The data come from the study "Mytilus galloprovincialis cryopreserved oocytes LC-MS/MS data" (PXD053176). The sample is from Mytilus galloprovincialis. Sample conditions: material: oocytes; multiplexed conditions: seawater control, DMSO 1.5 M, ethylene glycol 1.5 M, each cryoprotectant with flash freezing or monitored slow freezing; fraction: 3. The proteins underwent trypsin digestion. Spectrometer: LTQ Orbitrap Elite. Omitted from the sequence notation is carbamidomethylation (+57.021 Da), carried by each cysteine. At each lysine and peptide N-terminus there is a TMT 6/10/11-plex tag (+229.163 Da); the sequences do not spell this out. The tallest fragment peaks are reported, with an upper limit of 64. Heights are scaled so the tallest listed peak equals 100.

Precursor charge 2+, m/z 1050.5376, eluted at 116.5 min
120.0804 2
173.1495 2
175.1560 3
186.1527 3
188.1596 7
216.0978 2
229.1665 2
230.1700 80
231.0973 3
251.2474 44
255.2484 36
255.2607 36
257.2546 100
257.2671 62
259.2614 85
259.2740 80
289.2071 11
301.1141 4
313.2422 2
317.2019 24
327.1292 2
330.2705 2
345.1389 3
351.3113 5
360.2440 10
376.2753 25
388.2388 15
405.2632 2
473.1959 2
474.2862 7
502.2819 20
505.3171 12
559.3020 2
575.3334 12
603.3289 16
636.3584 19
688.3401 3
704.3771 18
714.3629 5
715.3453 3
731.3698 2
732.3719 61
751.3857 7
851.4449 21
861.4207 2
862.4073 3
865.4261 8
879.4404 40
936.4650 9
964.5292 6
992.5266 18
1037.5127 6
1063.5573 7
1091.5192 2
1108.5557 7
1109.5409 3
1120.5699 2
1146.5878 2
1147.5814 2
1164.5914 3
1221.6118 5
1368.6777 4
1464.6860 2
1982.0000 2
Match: SANTEFIATANDMEK (99%)
PTMs: only the fixed ones
Molecular formula: C84[13C]8H148N20[15N]2O31S
Explained intensity: 49%
Cleavages seen: 14 of 14
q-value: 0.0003
Protein match: VWFD domain-containing protein (MGAL_10B075027, A0A8B6DL53)
Residues: 642-656
Taxon: Mytilus galloprovincialis
Peak labels: y1 = 376.2753, y2 = 505.3171, y3 = 636.3584, y4 = 751.3857, y5 = 865.4261, y6 = 936.4650, y7 = 1037.5127, y8 = 1108.5557, b1 = 317.2019, b2 = 388.2388, b3 = 502.2819, b4 = 603.3289, b5 = 732.3719, b6 = 879.4404, b7 = 992.5266, b8 = 1063.5573, y8-NH3 = 1091.5192, b5-H2O = 714.3629, b5-NH3 = 715.3453, b6-NH3 = 862.4073, b9-H2O = 1146.5878, b9-NH3 = 1147.5814, a1 = 289.2071, a2 = 360.2440, a3 = 474.2862, a4 = 575.3334, a5 = 704.3771, a6 = 851.4449, a7 = 964.5292, internal AND = 301.1141, internal NTE-H2O = 327.1292, internal NTE = 345.1389, F immonium = 120.0804, cleaved tag = 230.1700